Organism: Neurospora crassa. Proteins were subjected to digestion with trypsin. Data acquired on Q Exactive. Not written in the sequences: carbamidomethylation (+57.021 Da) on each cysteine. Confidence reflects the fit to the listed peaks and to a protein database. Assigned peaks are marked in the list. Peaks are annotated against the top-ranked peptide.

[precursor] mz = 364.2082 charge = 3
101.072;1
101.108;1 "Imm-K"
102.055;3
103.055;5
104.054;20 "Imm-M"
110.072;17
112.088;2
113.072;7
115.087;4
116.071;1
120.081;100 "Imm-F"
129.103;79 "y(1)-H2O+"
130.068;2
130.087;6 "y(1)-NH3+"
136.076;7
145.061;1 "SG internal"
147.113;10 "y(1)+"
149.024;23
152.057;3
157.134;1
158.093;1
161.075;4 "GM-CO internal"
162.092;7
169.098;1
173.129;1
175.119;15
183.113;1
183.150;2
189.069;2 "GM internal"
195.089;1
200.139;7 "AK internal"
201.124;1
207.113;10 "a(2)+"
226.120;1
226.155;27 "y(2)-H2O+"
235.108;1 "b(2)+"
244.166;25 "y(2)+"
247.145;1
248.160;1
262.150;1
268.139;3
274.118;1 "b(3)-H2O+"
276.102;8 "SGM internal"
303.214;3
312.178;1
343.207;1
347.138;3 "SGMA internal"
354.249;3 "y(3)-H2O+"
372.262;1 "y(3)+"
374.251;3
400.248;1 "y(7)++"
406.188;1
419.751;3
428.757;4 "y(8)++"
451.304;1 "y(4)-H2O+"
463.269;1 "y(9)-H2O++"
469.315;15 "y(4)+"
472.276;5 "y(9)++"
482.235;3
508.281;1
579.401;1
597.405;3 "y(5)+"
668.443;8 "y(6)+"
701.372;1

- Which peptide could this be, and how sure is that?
  1. FSGMAKPKPK: 0.99

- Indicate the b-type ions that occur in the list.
  b2.